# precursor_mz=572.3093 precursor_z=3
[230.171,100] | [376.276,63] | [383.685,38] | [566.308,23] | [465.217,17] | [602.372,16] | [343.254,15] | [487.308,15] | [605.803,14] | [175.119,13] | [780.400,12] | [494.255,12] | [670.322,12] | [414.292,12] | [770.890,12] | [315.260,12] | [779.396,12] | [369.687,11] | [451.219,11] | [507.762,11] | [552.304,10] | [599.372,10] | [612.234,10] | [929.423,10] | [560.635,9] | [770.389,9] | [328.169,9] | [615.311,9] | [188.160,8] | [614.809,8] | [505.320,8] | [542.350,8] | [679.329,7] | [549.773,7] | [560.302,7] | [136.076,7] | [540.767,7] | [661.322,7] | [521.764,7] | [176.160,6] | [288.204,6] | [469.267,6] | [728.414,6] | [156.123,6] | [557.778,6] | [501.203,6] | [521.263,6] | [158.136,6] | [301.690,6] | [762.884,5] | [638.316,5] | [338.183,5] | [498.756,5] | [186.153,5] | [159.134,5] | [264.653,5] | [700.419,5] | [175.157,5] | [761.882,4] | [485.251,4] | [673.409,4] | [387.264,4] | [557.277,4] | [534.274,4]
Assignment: unknown

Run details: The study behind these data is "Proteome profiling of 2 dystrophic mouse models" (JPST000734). Source organism: Mus musculus. Recorded for this sample: strain: C57BL/6 background; material: tibialis anterior muscle; health: mixed: healthy and Duchenne muscular dystrophy models; time: 16 weeks of age; multiplexed genotypes: wild type, mdx, mdx52 (3 mice each); fraction: IEF fraction 54. The proteins had been digested by trypsin. Fragmentation: HCD; instrument: Q Exactive.